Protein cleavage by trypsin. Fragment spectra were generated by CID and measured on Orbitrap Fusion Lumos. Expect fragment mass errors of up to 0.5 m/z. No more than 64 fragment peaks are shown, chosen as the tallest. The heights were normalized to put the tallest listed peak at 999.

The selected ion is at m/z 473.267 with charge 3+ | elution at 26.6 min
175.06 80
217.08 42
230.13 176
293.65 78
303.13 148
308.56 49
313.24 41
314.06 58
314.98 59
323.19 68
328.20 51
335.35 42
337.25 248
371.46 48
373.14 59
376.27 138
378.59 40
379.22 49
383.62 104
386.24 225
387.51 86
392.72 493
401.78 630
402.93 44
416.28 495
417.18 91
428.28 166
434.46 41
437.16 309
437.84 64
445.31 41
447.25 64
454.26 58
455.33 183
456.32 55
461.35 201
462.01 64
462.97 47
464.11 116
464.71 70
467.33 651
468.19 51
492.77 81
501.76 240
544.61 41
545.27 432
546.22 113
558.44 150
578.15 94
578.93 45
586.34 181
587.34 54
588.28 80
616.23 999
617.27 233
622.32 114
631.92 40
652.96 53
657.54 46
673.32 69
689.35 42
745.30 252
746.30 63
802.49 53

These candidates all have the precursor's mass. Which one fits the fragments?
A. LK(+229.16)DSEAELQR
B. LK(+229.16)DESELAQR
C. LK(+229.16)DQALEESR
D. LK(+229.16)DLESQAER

A.

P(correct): 99%
Annotated peaks:
175.06 y1 +R
303.13 y2 +Q
416.28 y3 +L
545.27 y4 +E
616.23 y5 +A
745.30 y6 +E
373.14 y6++
652.96 y9++ +K(+229.16)DS
586.34 b3 +LK(+229.16)D
293.65 b3++
673.32 b4 +S
337.25 b4++
802.49 b5 +E
401.78 b5++
437.16 b6++ +A
501.76 b7++ +E
622.32 b9++ +LQ
454.26 b2-NH3
392.72 b5-H2O++
428.28 b6-H2O++
492.77 b7-H2O++
558.44 b8++ or a3
467.33 parent-H2O+++
417.18 y3 13C
546.22 y4 13C
587.34 b3 13C
617.27 y5 13C
746.30 y6 13C